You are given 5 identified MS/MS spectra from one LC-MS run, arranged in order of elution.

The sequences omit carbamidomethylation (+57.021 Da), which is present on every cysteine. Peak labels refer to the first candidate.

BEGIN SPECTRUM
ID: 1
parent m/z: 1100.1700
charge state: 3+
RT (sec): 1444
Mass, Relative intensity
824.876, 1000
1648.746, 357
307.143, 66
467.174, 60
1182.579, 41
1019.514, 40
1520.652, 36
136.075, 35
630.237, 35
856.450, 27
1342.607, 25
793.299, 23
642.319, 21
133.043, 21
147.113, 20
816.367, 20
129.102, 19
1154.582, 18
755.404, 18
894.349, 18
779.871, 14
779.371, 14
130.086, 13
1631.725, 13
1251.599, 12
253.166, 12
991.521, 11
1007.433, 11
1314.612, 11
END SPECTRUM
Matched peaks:
y1+	147.113
y2+	307.143
y3+	467.174
y4+	630.237
y5+	793.299
y6+	894.349
y7+	1007.433
y12+	1648.746
y12++	824.876
y1-H2O+	129.102
y1-NH3+	130.086
b13-H2O+	1631.725
b13-H2O++	816.367
immonium C(cam)	133.043
immonium Y	136.075
Suggested sequence: KFEHCNFNDVTTRLRENELTYYCCK with an M+1 precursor (very likely, 85%)

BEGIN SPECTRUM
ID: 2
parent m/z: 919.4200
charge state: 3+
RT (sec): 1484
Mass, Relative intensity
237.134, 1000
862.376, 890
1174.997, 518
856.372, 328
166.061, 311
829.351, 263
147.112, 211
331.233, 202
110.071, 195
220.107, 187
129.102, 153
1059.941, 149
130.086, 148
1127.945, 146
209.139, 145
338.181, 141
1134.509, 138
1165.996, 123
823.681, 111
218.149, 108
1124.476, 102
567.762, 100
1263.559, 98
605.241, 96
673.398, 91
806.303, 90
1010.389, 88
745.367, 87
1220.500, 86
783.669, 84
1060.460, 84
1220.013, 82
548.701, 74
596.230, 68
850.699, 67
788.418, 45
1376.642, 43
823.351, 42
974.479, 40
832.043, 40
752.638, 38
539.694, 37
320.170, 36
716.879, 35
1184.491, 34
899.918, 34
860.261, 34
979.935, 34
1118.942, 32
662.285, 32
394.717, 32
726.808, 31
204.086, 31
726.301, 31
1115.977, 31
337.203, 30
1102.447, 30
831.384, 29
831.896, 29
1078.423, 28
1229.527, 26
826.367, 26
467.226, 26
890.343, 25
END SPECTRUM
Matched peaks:
y1+	147.112
y2+	218.149
y3+	331.233
y6+	673.398
y6++	337.203
y7+	788.418
y7++	394.717
y9+	974.479
y10+	1134.509
y10++	567.762
y11+	1263.559
y12+	1376.642
y13++	745.367
y15++	831.384
y16++	899.918
y17++	979.935
y18++	1059.941
y19++	1124.476
y20++	1174.997
y20+++	783.669
y21+++	829.351
y22+++	862.376
y1-H2O+	129.102
y1-NH3+	130.086
y20-H2O++	1165.996
b8-NH3+	1078.423
int VHT-H2O	320.170
int VHT	338.181
int VHTE	467.226
immonium H	110.071
Suggested sequence: [Carbamyl]-KVHTECCHGDLLECADDRADLAK (very likely, 90%)

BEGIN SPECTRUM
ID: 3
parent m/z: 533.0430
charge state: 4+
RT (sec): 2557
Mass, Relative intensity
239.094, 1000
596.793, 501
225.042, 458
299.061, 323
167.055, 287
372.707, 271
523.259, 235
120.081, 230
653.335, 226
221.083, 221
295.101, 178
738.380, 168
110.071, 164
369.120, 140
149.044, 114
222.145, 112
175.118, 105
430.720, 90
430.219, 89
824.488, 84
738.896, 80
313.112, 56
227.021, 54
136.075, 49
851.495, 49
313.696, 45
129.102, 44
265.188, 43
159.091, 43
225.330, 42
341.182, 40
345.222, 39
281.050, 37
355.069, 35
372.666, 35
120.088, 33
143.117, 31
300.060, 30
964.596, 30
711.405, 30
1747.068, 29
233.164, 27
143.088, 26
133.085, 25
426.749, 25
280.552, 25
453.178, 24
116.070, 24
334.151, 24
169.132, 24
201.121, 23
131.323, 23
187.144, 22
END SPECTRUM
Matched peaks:
y1+	175.118
y3+	345.222
y7++	372.707
y8++	430.219
y9++	523.259
y10++	596.793
y11++	653.335
y13++	738.380
b3+	341.182
b7+	711.405
b8+	824.488
immonium F	120.081
immonium W	159.091
y8++ M+1	430.720
Suggested sequence: PDKVTIGLLFWDGRGEGLR (near certain, 99%)

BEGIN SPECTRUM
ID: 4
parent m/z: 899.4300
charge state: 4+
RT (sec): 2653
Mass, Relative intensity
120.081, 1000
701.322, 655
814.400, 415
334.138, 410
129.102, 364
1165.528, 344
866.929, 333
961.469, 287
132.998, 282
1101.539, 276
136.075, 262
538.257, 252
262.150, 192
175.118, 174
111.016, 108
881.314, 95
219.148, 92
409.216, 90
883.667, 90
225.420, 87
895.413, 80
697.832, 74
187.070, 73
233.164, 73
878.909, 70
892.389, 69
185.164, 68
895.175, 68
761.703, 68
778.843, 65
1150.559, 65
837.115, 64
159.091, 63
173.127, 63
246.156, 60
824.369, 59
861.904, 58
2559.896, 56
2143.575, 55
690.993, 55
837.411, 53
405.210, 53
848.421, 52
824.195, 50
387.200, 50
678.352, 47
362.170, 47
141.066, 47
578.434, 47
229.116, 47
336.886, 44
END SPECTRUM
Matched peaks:
y1+	175.118
y2+	246.156
y3+	409.216
y4+	538.257
y5+	701.322
y6+	814.400
y7+	961.469
y9+	1165.528
y18++	1101.539
b2+	187.070
b3+	334.138
b8+	892.389
b13++	778.843
b15++	878.909
b18+++	690.993
precursor-NH3++++	895.175
int VE	229.116
int DFV	362.170
immonium F	120.081
immonium Y	136.075
Suggested sequence: ADFVESKDVCKNYAEAKDVFLGM[Oxidation]FLYEYAR (near certain, 99%)

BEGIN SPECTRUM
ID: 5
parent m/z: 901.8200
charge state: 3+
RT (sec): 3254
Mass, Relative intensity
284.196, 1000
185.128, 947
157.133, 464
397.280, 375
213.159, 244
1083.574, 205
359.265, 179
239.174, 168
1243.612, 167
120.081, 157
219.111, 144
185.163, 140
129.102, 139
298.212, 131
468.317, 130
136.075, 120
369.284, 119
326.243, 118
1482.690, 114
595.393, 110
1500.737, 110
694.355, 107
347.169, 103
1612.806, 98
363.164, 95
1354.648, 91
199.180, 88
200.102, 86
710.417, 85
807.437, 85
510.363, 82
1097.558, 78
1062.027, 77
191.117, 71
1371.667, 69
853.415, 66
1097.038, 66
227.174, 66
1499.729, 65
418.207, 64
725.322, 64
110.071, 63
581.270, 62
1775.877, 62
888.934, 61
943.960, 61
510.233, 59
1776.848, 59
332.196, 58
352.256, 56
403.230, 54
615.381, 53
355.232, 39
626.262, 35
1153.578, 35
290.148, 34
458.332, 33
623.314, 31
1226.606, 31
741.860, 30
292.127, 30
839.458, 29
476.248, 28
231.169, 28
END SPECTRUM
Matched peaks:
y2+	231.169
y3+	359.265
y4+	458.332
y5+	595.393
y6+	710.417
y7+	839.458
y9+	1083.574
y10+	1243.612
y11+	1371.667
y12+	1499.729
y13+	1612.806
y14+	1775.877
y18++	1097.038
y19++	1153.578
b2+	185.128
b3+	284.196
b4+	397.280
b5+	510.363
y2-H2O+	213.159
y11-NH3+	1354.648
y12-NH3+	1482.690
y12-NH3++	741.860
y15-NH3++	943.960
a2+	157.133
a4+	369.284
int AF-CO	191.117
int LI-CO	199.180
int AQ	200.102
int AF	219.111
int LI	227.174
int AFA	290.148
int QY	292.127
int LIA	298.212
int LVL	326.243
int IAF	332.196
int FAQ	347.169
int AQY	363.164
int IAFA	403.230
int AFAQ	418.207
int AQYL	476.248
int FAQY	510.233
int PFEDHV	725.322
immonium H	110.071
immonium F	120.081
immonium Y	136.075
y12+ M+1	1500.737
Suggested sequence: ALVLIAFAQYLQQCPFEDHVKLV with an M+1 precursor (very likely, 90%)

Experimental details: Organism(s): Homo sapiens. Sample conditions: material: urine; clinical group: healthy; extract: protein fraction (ultrafiltration retentate, digested); fraction: fraction 7-9; method: LC-MS/MS, Q Exactive. Fragmentation technique: HCD.